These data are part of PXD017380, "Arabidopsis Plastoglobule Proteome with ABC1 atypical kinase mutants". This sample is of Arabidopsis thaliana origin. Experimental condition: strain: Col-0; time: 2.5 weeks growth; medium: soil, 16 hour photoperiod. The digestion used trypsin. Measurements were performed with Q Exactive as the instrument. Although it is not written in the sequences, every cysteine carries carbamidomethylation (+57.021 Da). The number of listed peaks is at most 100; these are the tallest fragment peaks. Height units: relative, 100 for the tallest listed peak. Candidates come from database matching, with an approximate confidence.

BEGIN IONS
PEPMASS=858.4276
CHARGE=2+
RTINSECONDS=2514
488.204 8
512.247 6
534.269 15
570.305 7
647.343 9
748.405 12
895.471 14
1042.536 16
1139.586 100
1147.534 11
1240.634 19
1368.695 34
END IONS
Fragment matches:
- 534.269: y(4)
- 570.305: y(9)++
- 647.343: y(5)
- 748.405: y(6)
- 895.471: y(7)
- 1042.536: y(8)
- 1139.586: y(9)
- 1240.634: y(10)
- 1368.695: y(12)
Best hit: FAEGATPFFTLNWSK
Confidence in the match: 0.99
Other contenders: nothing close
Chemical formula: C83H114N18O22; Matched intensity: 90%; Cleavages seen: 8 of 14; Neutral mass: 1714.841 Da; Order not fixed by the main ion series: F1-E3, G4-A5, N12-K15